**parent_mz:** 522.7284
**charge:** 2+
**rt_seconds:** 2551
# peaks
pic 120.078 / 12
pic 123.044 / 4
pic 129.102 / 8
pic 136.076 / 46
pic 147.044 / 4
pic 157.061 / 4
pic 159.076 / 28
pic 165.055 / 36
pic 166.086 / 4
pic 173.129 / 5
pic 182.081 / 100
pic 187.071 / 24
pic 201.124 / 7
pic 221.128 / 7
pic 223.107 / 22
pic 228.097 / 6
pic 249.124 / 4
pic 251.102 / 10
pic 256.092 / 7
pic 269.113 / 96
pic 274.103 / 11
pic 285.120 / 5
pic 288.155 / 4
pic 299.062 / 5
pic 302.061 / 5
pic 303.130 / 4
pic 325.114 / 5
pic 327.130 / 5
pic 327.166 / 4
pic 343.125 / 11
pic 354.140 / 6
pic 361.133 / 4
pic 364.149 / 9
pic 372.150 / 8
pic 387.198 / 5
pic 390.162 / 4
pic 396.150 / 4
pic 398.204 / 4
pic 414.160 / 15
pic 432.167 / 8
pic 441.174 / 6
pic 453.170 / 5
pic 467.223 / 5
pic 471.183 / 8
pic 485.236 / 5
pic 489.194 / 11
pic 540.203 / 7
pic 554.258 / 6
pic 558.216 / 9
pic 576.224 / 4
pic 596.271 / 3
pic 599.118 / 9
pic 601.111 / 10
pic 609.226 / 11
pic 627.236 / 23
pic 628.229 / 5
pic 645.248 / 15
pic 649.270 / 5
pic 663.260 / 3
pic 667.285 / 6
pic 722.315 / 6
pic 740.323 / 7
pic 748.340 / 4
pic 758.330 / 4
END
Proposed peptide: DASSAGSSISY [99%]
Molecular formula: C42H65N11O20
Bond coverage: 9 of 10
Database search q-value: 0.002
Protein's organism: Homo sapiens
Precursor neutral mass: 1043.442 Da
Order not fixed by the main ion series: D1-A2
Fragment ions: y1 182.081, y2 269.113, imm. Y 136.076, a2 159.076, b2 187.071, b5-18 414.160, b8-18 645.248, b4-18 343.125, b6 489.194, b3 274.103, y2-18 251.102, b7-18 558.216, b5 432.167, b6-18 471.183, b3-18 256.092, internal SI 201.124, internal SI-28 173.129, internal SSI 288.155, b7 576.224, b9-18 758.330, internal SSAG 303.130, b4 361.133, b8 663.260

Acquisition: In terms of species, the sample is from Homo sapiens. Sample details: strain: C1R.B*35:01; material: B-lymphoblastoid cells; genotype: transfected with HLA-B*35:01; treatment: uninfected; extract: HLA class I peptides immunopurified with W6/32 antibody; fraction: pool 8. No enzymatic digestion preceded the measurement of these peptides. Acquisition instrument: Q Exactive.